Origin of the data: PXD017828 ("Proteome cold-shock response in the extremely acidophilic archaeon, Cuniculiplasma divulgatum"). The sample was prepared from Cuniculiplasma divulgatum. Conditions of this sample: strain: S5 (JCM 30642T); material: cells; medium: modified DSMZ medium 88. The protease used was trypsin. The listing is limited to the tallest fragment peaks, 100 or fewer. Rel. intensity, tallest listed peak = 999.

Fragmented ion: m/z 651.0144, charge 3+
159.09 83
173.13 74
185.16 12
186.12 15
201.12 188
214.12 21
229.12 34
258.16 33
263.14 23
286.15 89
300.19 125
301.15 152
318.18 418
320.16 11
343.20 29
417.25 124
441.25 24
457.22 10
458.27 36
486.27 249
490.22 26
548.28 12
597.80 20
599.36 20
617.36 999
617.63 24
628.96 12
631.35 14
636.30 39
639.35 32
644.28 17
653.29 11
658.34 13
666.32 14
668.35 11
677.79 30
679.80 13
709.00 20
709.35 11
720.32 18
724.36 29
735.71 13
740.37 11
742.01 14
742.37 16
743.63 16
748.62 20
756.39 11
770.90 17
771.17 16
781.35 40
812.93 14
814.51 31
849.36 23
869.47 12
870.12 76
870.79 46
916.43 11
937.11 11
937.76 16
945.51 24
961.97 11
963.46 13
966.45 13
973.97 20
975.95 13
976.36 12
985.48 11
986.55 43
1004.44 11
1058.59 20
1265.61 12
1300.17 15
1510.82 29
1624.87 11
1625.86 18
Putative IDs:
#1 NVINPADENAVEQALLIK, probable, 90%
PTMs: none
Mass error: -10.7 ppm
Share of listed intensity explained: 5%
Bonds covered: 5 of 17
Order not fixed by the main ion series: N1-V2, P5-D7, E8-V11, E12-K18
Fragment assignments: y7 (814.51), y14 (1510.82), y15 (1624.87), y15^2+ (812.93), y16^2+ (869.47), b2 (214.12), b4 (441.25), b7 (724.36)